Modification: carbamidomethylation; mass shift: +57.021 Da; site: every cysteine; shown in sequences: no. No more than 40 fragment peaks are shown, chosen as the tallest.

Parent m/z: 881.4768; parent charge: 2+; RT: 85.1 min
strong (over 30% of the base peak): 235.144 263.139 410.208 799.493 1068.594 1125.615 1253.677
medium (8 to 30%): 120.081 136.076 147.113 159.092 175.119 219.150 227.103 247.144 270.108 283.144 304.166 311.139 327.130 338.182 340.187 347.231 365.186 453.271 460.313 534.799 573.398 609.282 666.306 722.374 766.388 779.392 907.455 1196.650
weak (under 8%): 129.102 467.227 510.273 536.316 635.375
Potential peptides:
1. VYFVGAGPGDPELITVK: 0.99
Modifications: none | Elemental formula: C83H128N18O24 | Calculated mass: 1760.9349 Da | Explained intensity: 83% | Backbone bonds with an ion: 11 of 16
Peak labels: [(147.113, "y1"), (347.231, "y3"), (460.313, "y4"), (573.398, "y5"), (799.493, "y7"), (1068.594, "y10"), (534.799, "y10++"), (1125.615, "y11"), (1196.650, "y12"), (1253.677, "y13"), (263.139, "b2"), (410.208, "b3"), (129.102, "y1-H2O"), (235.144, "a2"), (219.150, "FV-CO internal"), (227.103, "PE internal"), (247.144, "FV internal"), (270.108, "PGD internal"), (283.144, "YF-CO internal"), (304.166, "FVG internal"), (311.139, "YF internal"), (327.130, "GPGD internal"), (340.187, "PEL internal"), (453.271, "PELI internal"), (467.227, "YFVG internal"), (120.081, "imm(F)"), (136.076, "imm(Y)")]

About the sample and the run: Sample: Moorella thermoacetica ATCC 39073. Conditions of this sample: strain: ATCC 39073. Protease for the digest: trypsin. Measured on Orbitrap Fusion Lumos (HCD).